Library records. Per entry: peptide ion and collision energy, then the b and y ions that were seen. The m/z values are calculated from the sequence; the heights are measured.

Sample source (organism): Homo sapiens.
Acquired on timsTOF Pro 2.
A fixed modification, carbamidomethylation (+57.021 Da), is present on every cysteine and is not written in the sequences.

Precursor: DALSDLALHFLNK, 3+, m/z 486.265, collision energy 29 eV
[261.1557, 17] y2
[261.1577, 27] y4++
[300.1554, 39] b3
[374.2398, 19] y3
[386.2292, 18] y6++
[387.1874, 17] b4
[421.7478, 13] y7++
[478.2898, 35] y8++
[502.2144, 12] b5
[521.3082, 33] y4
[535.8033, 41] y9++
[579.3193, 18] y10++
[635.8613, 25] y11++
[658.3671, 24] y5
[671.3799, 17] y12++
[771.4512, 41] y6
[842.4883, 100] y7
[955.5724, 50] y8
[1070.5994, 13] y9
[1157.6313, 28] y10

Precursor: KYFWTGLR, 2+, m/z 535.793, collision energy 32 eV
[292.1656, 27] b2
[439.2340, 45] b3
[446.2722, 39] y4
[625.3133, 30] b4
[632.3515, 67] y5
[726.3610, 16] b5
[779.4199, 45] y6
[896.4665, 31] b7
[942.4832, 100] y7

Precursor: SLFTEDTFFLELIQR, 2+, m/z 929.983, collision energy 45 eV
[303.1775, 55] y2
[348.1918, 26] b3
[416.2616, 35] y3
[449.2395, 40] b4
[529.3456, 79] y4
[578.2820, 40] b5
[658.3882, 100] y5
[693.3090, 15] b6
[771.4723, 69] y6
[794.3567, 48] b7
[918.5407, 37] y7
[941.4251, 25] b8
[1065.6091, 7] y8
[1166.6569, 24] y9
[1281.6837, 26] y10
[1410.7263, 21] y11
[1511.7740, 23] y12

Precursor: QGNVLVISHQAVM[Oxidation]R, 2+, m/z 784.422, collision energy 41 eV
[300.1302, 100] b3
[399.1987, 84] b4
[512.2827, 92] b5
[611.3511, 69] b6
[844.4094, 74] y7
[957.4935, 22] y8
[1056.5619, 77] y9

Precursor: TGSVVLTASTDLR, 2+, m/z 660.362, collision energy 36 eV
[246.1084, 60] b3
[345.1768, 73] b4
[444.2453, 64] b5
[504.2776, 45] y4
[591.3097, 87] y5
[658.3770, 44] b7
[662.3468, 28] y6
[763.3945, 100] y7
[876.4785, 74] y8
[975.5469, 66] y9
[1161.6473, 71] y11

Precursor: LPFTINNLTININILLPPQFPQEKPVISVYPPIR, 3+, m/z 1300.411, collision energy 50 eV
[800.4301, 51] b7
[913.5142, 68] b8
[1046.5831, 77] y18++
[1127.6459, 50] b10
[1140.6776, 50] y10
[1241.6888, 35] b11
[1386.7942, 100] y24++